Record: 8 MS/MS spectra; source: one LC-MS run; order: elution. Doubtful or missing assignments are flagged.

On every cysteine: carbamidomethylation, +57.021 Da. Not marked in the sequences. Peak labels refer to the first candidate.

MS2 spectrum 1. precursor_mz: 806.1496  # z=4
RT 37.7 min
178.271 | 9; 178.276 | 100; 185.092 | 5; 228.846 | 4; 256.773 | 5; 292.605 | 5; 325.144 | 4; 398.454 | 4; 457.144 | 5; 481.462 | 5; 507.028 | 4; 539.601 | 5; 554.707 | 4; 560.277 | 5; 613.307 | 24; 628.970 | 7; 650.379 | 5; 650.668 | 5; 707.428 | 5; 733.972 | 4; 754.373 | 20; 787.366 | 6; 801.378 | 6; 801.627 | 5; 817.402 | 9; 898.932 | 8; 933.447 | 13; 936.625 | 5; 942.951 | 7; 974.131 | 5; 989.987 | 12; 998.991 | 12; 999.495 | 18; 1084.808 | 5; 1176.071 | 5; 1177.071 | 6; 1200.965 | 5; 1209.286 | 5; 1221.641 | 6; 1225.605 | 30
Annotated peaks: y12 1225.605, y12(2+) 613.307, y7 754.373, b18(2+) M+1 999.495, b17-18(2+) 933.447, b18-18(2+) 989.987, b18(2+) 998.991, b15(2+) 817.402, b16(2+) 898.932, b22-18(2+) 1176.071
Rank 1: KRNDTNLQSMGTISSYSIPSSTVSSNYGVK, low

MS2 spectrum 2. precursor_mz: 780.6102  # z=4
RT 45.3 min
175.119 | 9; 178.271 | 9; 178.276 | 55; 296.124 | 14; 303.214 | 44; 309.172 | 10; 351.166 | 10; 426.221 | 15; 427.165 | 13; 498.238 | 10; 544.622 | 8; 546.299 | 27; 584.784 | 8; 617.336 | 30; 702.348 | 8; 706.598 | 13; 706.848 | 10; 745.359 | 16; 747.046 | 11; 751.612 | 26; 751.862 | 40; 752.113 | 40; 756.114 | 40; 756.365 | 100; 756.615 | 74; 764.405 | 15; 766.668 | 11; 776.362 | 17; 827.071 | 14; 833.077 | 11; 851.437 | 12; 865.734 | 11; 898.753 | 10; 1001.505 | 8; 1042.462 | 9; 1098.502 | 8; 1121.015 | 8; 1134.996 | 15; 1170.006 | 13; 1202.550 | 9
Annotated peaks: precursor-98(4+) M+1 756.365, precursor-98(4+) M+2 756.615, y2 303.214, precursor-98(4+) 756.114, y5 617.336, y4 546.299, y6 764.405, b20(2+) 1134.996, y7(2+) 426.221, b3 296.124, b4 427.165, b21-17(2+) 1170.006, y7 851.437, y5(2+) 309.172, y1 175.119, y18-98(2+) 1001.505, y14(3+) 544.622
Rank 1: [-17.0265]-QSPMVEEHVTS[+79.9663]AEERPIVADSFAQDKR, low or [-17.0265]-QSPMVEEHVT[+79.9663]SAEERPIVADSFAQDKR, low
These differ only in where the modification sits.
Protein match: Chromosome segregation in meiosis protein 3 (CSM3, Q04659)

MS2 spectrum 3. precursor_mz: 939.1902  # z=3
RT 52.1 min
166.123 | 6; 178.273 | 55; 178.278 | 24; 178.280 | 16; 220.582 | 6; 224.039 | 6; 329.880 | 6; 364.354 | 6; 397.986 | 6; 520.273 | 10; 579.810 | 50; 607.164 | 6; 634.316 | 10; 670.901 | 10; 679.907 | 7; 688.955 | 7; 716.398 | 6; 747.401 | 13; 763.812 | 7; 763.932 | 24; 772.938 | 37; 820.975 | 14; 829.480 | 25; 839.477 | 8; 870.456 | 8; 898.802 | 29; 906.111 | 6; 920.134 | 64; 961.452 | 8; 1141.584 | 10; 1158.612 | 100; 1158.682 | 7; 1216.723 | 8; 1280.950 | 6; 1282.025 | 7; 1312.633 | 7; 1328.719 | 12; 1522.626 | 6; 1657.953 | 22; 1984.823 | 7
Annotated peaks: none made
Rank 1: no peptide assigned

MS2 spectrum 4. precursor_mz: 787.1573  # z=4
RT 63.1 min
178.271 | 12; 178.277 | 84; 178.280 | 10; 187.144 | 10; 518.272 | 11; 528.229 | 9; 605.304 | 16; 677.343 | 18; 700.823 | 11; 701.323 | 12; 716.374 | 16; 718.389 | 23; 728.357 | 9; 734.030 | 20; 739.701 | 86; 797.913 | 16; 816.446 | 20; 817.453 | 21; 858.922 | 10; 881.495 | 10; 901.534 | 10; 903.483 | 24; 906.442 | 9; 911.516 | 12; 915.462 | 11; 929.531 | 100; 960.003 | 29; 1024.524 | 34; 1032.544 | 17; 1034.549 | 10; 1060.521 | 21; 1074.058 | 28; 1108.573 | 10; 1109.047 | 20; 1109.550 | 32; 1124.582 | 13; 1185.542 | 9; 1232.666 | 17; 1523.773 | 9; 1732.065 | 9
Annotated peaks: b9 929.531, y20(3+) 739.701, y20(2+) M+1 1109.550, y6 718.389, y19(2+) 1060.521, y7 817.453, b8 816.446, y20(2+) 1109.047, y9 1032.544, y11 1232.666, y5 605.304, b9-18 911.516, y4 518.272, a9 901.534
Rank 1: KGITSIDTLPPNVSM[+15.9949]DDISLNTVISSFHK, fairly high
Formula: C137H225N35O47S | Matched intensity: 48% | Bonds covered: 9 of 28 | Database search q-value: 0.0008 | Protein match: Topoisomerase 1-associated factor 1 (TOF1, P53840)

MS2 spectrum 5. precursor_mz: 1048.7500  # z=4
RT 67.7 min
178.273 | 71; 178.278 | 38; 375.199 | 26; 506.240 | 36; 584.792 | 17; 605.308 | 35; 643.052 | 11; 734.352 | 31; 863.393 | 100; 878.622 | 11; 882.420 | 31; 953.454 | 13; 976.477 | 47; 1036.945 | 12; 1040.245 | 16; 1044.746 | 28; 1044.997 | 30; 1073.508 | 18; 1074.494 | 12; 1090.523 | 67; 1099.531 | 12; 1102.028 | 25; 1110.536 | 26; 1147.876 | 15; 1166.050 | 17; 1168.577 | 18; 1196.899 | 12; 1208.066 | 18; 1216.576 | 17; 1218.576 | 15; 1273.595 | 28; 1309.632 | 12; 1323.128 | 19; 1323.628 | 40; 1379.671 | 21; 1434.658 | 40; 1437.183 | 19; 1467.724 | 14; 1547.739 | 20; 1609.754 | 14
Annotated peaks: y7 863.393, y9 1090.523, y8 976.477, b24(2+) M+1 1323.628, y12 1434.658, y4 506.240, y5 605.308, y6 734.352, b24(3+) 882.420, b23(2+) 1273.595, y3 375.199, b30(3+) 1110.536, b25(2+) 1379.671, y13 1547.739, b24(2+) 1323.128, b26(2+) 1437.183, b11 1168.577, b22-17(2+) 1208.066, b11(2+) 584.792, b22(2+) 1216.576, b21(2+) 1166.050, y10 1218.576, b14 1467.724
Rank 1: IAINLGHYGDNIGEDTDKFQETNVLDTQNIEEVMAER, fairly high
Formula: C178H279N49O66S | Matched intensity: 67% | Bonds covered: 16 of 36 | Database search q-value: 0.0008 | Protein match: Mediator of replication checkpoint protein 1 (MRC1, P25588)

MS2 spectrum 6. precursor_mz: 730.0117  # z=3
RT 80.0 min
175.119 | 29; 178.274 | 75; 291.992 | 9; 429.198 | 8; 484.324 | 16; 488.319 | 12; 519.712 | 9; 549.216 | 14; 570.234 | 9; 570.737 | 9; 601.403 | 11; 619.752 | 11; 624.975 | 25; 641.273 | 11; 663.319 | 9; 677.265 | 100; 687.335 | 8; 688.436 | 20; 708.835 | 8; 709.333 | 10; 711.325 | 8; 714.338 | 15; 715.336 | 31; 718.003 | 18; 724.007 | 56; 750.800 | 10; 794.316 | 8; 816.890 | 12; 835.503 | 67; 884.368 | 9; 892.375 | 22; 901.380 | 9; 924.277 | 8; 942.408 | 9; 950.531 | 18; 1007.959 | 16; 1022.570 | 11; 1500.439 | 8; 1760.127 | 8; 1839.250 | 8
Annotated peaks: y7 835.503, precursor-18(3+) 724.007, y1 175.119, y6 688.436, y8 950.531, y4 488.319, y5 601.403
Rank 1: S[+79.9663]ADLQQGTTNAADFSLTVLR, low or SADLQQGT[+79.9663]TNAADFSLTVLR, very low or SADLQQGTT[+79.9663]NAADFSLTVLR, very low
These differ only in where the modification sits.
Protein match: Topoisomerase 1-associated factor 1 (TOF1, P53840)

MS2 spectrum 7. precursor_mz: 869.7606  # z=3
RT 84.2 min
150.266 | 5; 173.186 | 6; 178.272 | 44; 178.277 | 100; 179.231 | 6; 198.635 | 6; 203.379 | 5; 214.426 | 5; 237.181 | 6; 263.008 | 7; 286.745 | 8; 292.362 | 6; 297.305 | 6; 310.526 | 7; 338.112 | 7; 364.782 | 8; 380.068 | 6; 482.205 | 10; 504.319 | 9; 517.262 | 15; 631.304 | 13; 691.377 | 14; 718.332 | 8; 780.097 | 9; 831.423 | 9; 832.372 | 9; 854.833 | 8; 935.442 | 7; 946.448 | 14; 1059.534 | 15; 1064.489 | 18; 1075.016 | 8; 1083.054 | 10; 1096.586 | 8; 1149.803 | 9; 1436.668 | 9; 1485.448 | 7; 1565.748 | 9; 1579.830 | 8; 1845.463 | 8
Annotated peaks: b9 1064.489, y10 1059.534, y5 517.262, b6 691.377, y9 946.448, y6 631.304, y8 831.423, b12(2+) 718.332, b8 935.442
Rank 1: KQYSAIDEEIEELIDSINGPDTK, fairly high
Formula: C112H179N27O44 | Matched intensity: 24% | Bonds covered: 9 of 22 | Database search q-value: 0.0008 | Protein match: Structural maintenance of chromosomes protein 3 (SMC3, P47037)

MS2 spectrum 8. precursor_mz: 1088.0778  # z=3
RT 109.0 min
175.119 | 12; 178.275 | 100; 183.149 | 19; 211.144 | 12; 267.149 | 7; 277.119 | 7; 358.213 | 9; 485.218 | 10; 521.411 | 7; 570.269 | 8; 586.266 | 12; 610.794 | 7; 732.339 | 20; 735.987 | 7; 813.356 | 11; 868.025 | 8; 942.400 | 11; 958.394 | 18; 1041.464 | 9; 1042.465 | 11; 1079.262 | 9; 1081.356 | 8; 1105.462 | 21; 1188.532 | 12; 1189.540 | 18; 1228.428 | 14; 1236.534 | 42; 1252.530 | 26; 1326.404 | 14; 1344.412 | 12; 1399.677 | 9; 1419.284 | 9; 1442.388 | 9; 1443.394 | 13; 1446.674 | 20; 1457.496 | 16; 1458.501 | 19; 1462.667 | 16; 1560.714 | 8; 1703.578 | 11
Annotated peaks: y9 1252.530, y8 1105.462, b12-98 M+1 1458.501, y7 958.394, y11 1462.667, b12-98 1457.496, b11 M+1 1443.394, y4 586.266, b11-98 1344.412, y9-64 1188.532, y1 175.119, y8-64 M+1 1042.465, y3 485.218, b11 1442.388, y8-64 1041.464, int(PIF) 358.213, b2 277.119
Rank 1: EFIS[+79.9663]DS[+79.9663]EDDEDLMNPIFFENETYM[+15.9949]R, fairly high
Formula: C134H194N30O57P2S2 | Matched intensity: 38% | Bonds covered: 9 of 24 | Protein match: Topoisomerase 1-associated factor 1 (TOF1, P53840)

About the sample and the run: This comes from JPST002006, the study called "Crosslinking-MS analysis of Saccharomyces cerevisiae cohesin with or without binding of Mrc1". The sample originates from Saccharomyces cerevisiae. Sample details: material: purified proteins (cohesin, Tof1-Csm3, Chl1); treatment: with Mrc1; extract: size exclusion chromatography crosslink enrichment; fraction: SEC fraction 7. Proteins were digested with trypsin. The experiment used Orbitrap Fusion Lumos as its mass spectrometer.